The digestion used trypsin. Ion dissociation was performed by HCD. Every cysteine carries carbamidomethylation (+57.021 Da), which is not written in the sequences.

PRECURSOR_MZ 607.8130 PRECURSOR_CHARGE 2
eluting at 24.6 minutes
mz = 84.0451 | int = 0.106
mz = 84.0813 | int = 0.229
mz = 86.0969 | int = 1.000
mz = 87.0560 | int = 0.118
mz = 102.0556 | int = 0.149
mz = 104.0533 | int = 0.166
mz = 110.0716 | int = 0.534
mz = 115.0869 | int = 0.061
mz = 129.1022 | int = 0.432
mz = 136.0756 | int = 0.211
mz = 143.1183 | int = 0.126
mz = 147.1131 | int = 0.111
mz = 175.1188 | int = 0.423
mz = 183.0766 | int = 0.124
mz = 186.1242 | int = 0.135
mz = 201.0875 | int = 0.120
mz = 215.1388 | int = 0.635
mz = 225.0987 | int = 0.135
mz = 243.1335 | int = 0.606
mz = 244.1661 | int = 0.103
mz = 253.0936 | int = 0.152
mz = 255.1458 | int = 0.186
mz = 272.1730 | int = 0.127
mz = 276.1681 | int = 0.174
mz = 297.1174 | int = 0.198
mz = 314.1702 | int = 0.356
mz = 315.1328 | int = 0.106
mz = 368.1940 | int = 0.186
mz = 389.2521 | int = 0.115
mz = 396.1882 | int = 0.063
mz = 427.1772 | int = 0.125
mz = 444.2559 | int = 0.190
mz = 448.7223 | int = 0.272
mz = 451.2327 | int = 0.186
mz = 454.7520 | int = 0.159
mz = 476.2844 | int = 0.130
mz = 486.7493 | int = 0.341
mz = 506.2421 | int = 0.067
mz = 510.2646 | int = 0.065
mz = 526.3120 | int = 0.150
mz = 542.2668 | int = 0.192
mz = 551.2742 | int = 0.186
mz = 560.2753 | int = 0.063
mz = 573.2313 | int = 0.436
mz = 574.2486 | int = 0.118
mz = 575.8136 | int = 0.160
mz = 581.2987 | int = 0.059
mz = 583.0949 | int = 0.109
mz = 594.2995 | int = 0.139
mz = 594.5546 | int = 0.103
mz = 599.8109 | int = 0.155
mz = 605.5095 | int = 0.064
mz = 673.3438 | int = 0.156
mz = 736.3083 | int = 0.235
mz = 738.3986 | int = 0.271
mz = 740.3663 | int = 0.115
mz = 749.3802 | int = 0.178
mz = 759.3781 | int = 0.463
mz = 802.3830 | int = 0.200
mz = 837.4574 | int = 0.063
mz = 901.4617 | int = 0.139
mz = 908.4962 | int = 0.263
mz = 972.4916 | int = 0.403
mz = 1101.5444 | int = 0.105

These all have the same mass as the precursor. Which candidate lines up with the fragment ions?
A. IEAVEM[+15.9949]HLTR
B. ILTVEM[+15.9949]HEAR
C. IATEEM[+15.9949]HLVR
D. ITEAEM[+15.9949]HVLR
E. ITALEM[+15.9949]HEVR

IEAVEM[+15.9949]HLTR, option A. b and y ions matched in the spectrum: 14 for A, 3 for B, 3 for C, 4 for D and 4 for E.

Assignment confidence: firm
Fragment assignments:
84.0451 → E-H2O immonium
86.0969 → L/I immonium
102.0556 → E immonium
104.0533 → M immonium
110.0716 → H immonium
175.1188 → y1
183.0766 → int EA-H2O
201.0875 → int EA
215.1388 → a2
243.1335 → b2
276.1681 → y2
314.1702 → b3
389.2521 → y3
451.2327 → y7++
454.7520 → y8-CH4SO++
486.7493 → y8++
526.3120 → y4
542.2668 → y9-H2O++
551.2742 → y9++
575.8136 → precursor-CH4SO++
673.3438 → y5
802.3830 → y6
837.4574 → y7-CH4SO
901.4617 → y7
908.4962 → y8-CH4SO
972.4916 → y8
1101.5444 → y9